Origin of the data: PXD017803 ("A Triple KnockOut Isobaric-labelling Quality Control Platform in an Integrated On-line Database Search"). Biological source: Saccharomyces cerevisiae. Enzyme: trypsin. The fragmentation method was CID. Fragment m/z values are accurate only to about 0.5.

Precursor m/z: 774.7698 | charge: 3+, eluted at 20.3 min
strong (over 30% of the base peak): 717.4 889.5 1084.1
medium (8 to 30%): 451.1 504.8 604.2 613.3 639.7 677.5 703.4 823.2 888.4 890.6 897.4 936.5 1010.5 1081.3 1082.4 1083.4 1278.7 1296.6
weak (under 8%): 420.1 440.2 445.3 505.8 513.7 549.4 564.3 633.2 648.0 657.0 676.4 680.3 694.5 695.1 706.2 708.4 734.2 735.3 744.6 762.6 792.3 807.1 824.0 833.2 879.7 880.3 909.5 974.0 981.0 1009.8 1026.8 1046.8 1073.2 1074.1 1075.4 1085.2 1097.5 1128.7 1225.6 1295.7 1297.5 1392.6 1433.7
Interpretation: [iTRAQ8plex]-AEQTYINTAHPDLLK[iTRAQ8plex]
Confidence: confident
Modified residues: an iTRAQ 8-plex tag on the N-terminus and an iTRAQ 8-plex tag on K15; Elemental formula: C90[13C]14H168N26[15N]2O31; Share of listed intensity explained: 61%; Protein: Vacuolar protein sorting-associated protein 1 (VPS1, P21576); Residues: 522-536; Measured neutral mass: 2321.288 Da
What each peak is:
451.1,y1
564.3,y2
677.5,y3
792.3,y4
889.5,y5
445.3,y5^2
1097.5,y7
549.4,y7^2
657.0,y9^2
909.5,y13^2
974.0,y14^2
633.2,b3
734.2,b4
897.4,b5
1010.5,b6
1225.6,b8
613.3,b8^2
1296.6,b9
1433.7,b10
717.4,b10^2
823.2,b12^2
936.5,b14^2
604.2,b8-H2O^2
1278.7,b9-H2O
639.7,b9-H2O^2
890.6,y5 M+1
1297.5,b9 M+1